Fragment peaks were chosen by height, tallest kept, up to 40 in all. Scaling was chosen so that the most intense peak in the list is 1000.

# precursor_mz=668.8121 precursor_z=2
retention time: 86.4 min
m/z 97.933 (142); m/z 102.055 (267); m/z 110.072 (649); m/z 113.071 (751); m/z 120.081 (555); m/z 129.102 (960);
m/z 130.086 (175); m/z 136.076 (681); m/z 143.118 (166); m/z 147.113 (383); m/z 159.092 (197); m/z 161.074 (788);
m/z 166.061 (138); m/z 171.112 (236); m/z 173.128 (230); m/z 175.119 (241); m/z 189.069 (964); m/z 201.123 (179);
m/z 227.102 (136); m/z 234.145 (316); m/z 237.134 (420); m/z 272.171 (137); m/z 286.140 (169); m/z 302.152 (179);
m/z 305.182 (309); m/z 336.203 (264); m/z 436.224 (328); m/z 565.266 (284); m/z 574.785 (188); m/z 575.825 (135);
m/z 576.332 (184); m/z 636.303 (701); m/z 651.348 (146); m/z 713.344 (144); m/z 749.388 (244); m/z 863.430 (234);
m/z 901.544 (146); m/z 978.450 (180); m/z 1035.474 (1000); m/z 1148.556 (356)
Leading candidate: GMLGDNLAEMASK - fairly high
Modifications: none
Calculated mass: 1335.6163 Da
Precursor mass error: -5.0 ppm
Explained intensity: 61%
Bonds covered: 11 of 12
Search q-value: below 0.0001
Species: Nematostella vectensis
Stretches of unproven order: G1-M2
Assigned peaks:
m/z 97.933 (142) [n/a]; m/z 102.055 (267) [imm E]; m/z 110.072 (649) [n/a]; m/z 113.071 (751) [n/a]; m/z 120.081 (555) [n/a]; m/z 129.102 (960) [y1-H2O];
m/z 130.086 (175) [y1-NH3]; m/z 136.076 (681) [n/a]; m/z 143.118 (166) [internal-LG-CO]; m/z 147.113 (383) [y1]; m/z 159.092 (197) [n/a]; m/z 161.074 (788) [a2];
m/z 166.061 (138) [n/a]; m/z 171.112 (236) [internal-LG]; m/z 173.128 (230) [n/a]; m/z 175.119 (241) [n/a]; m/z 189.069 (964) [b2]; m/z 201.123 (179) [n/a];
m/z 227.102 (136) [n/a]; m/z 234.145 (316) [y2]; m/z 237.134 (420) [n/a]; m/z 272.171 (137) [n/a]; m/z 286.140 (169) [internal-LGD]; m/z 302.152 (179) [b3];
m/z 305.182 (309) [y3]; m/z 336.203 (264) [n/a]; m/z 436.224 (328) [y4]; m/z 565.266 (284) [y5]; m/z 574.785 (188) [y11++]; m/z 575.825 (135) [n/a];
m/z 576.332 (184) [n/a]; m/z 636.303 (701) [y6]; m/z 651.348 (146) [n/a]; m/z 713.344 (144) [n/a]; m/z 749.388 (244) [y7]; m/z 863.430 (234) [y8];
m/z 901.544 (146) [n/a]; m/z 978.450 (180) [y9]; m/z 1035.474 (1000) [y10]; m/z 1148.556 (356) [y11]

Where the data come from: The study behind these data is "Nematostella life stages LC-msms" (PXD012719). The specimen is from Nematostella vectensis. Proteins were cut into peptides with trypsin. Instrument: Q Exactive; fragmentation: HCD.